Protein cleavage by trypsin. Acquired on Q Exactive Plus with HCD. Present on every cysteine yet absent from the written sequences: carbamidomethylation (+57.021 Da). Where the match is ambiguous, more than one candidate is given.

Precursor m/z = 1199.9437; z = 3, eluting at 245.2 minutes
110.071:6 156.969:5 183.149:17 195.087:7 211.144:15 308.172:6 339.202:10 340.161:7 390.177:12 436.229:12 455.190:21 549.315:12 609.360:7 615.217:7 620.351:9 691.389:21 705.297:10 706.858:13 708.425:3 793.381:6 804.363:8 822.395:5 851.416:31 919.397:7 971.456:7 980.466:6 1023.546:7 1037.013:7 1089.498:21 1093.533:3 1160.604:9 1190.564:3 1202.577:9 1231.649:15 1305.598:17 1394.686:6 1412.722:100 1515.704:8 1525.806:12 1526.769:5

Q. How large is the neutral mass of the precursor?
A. A neutral mass of 3596.809 Da follows from (m/z − 1.00728) × 3.

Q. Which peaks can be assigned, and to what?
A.
mz,ion
390.18,y3
705.30,y5
804.36,y6
919.40,y7
1089.50,y9
1202.58,y10
1412.72,y12
706.86,y12^2
1525.81,y13
195.09,b2
308.17,b3
436.23,b4
549.32,b5
620.35,b6
691.39,b7
851.42,b8
1190.56,b11
1305.60,b12
822.40,b15^2
980.47,b19^2
1037.01,b20^2
1394.69,y12-18
971.46,b19-18^2
183.15,int. PL-28
211.14,int. PL
339.20,int. PLQ
340.16,int. PNQ
455.19,int. PNQD
609.36,int. PLLGID
110.07,imm H

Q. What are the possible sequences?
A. GHLQIAACPNQDPLQGTTGLIPLLGIDVWEHAY
Match confidence: 99%
Also possible: nothing close

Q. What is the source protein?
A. Superoxide dismutase [Mn], mitochondrial (SOD2, P04179), residues 157 to 189.

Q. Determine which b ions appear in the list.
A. b2, b3, b4, b5, b6, b7, b8, b11, b12, b15, b19 and b20.

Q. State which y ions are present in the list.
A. y3, y5, y6, y7, y9, y10, y12 and y13.

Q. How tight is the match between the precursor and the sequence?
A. Error +0.2 ppm vs. calculated m/z 1199.9435.